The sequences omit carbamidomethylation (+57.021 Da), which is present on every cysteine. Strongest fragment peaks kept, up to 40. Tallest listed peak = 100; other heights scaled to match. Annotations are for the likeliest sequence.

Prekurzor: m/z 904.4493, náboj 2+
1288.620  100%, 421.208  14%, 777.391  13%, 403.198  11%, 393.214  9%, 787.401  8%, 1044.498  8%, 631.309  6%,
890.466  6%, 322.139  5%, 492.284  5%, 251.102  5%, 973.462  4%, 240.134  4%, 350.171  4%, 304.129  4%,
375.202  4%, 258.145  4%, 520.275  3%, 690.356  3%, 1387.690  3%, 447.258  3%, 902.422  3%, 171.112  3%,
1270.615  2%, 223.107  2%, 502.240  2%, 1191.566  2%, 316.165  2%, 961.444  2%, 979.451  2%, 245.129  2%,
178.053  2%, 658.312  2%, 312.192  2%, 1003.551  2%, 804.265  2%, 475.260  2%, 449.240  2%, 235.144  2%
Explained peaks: y3 +PAY at 350.171 | y14 at 1387.690 | b2 +SY at 251.102 | b3 +A at 322.139 | b4 +V at 421.208 | b5 +V at 520.275 | b13 at 1288.620 | b3-H2O at 304.129 | b4-H2O at 403.198 | b13-H2O at 1270.615 | a2 at 223.107 | a4 at 393.214 | a5 at 492.284 | internal-AV at 171.112
Match: SYAVVGVPPDVM(ox)GIGPAY
How sure: low, 50%
Observed mass: 1806.884 Da

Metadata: The biological source of the sample is Mus musculus. Sample conditions: strain: GC-1 spermatogonial cell line; material: cell lysate; genotype: Flag-SENP8 overexpression; extract: anti-Flag immunoprecipitation, in-gel digest. Proteins were digested with trypsin. Instrument: Orbitrap Fusion Lumos. The peak lists were processed by MaxQuant, which moves fragments of known charge to their 1+ m/z.